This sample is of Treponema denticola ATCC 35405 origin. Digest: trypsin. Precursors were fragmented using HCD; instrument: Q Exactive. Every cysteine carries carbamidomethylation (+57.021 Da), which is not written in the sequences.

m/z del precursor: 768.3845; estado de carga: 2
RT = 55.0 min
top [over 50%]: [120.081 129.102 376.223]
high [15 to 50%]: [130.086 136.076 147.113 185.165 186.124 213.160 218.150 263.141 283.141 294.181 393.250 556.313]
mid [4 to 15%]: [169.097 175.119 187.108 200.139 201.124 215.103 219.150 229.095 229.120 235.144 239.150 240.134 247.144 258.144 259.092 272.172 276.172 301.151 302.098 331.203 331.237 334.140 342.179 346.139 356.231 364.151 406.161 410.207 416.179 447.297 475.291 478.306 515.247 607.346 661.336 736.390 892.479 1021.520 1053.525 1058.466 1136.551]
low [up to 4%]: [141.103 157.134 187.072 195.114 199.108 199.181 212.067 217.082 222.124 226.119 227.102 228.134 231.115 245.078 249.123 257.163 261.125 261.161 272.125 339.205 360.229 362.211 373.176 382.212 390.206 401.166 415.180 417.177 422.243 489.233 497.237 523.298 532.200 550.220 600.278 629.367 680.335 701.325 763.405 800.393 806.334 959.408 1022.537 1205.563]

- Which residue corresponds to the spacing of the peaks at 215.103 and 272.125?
  That is a gap of 57.022, so it matches glycine (G) (residue mass 57.021).

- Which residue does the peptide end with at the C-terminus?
  Lysine, symbol K.

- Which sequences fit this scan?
  1. VDGKDEGVEEFLAK | high, 99%

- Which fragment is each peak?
  120.081: imm. F; 129.102: y1-H2O; 130.086: y1-NH3; 147.113: y1; 187.108: a2; 200.139: y2-H2O; 201.124: y2-NH3; 215.103: b2; 218.150: y2; 272.125: b3; 301.151: internal DGK; 302.098: internal DEG; 331.237: y3; 382.212: b4-H2O; 390.206: internal EFL; 401.166: internal DEGV; 406.161: internal EEF; 415.180: internal EGVE; 416.179: internal DGKD; 478.306: y4; 497.237: b5-H2O; 515.247: b5; 607.346: y5; 661.336: y12++; 736.390: y6; 892.479: y8; 1021.520: y9; 1058.466: b10; 1136.551: y10